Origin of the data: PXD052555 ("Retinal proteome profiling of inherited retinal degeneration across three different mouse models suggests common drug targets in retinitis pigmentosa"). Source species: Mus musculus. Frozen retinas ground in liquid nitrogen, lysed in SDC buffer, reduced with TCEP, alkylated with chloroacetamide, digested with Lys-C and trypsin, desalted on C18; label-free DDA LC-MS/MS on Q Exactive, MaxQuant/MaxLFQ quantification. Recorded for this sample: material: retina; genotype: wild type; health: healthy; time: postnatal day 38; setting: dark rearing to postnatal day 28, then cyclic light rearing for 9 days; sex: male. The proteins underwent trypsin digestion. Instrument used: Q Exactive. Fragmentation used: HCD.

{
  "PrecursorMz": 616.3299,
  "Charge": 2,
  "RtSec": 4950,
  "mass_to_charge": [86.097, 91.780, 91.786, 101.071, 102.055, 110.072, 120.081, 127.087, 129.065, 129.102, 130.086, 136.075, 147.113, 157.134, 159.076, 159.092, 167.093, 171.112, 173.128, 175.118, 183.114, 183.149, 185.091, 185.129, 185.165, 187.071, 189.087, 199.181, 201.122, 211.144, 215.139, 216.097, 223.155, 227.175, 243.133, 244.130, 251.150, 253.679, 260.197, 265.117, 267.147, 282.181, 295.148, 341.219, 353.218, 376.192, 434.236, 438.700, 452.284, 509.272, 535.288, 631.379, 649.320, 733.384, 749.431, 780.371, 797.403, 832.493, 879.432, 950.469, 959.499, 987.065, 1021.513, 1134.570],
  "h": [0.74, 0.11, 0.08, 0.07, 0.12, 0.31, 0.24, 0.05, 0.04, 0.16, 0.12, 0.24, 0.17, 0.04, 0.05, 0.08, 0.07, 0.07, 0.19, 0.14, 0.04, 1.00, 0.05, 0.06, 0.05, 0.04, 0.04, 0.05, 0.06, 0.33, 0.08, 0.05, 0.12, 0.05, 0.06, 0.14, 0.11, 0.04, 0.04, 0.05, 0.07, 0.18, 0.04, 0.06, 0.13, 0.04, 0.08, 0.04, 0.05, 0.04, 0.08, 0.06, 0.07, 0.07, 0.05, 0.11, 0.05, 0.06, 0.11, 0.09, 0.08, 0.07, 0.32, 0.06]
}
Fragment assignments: 183.15: a2, 86.10: Imm-L/I, 211.14: b2, 1021.51: y9, 282.18: b3, 147.11: y1, 129.10: y1-18, 353.22: b4, 130.09: y1-17, 780.37: y6, 879.43: y7, 950.47: y8, 159.09: Imm-W, 434.24: y3, 535.29: y4, 649.32: y5, 171.11: internal-AV, 185.13: internal-IA, 452.28: b5, 216.10: internal-NT, 157.13: internal-IA-28
Ranking:
1. PIAAVMNTWTK: fairly confident, 90%
Mods: none; Share of listed intensity explained: 53%; Bond coverage: 8 of 10; Neutral mass: 1230.645 Da; Stretches of unproven order: P1-I2, W9-T10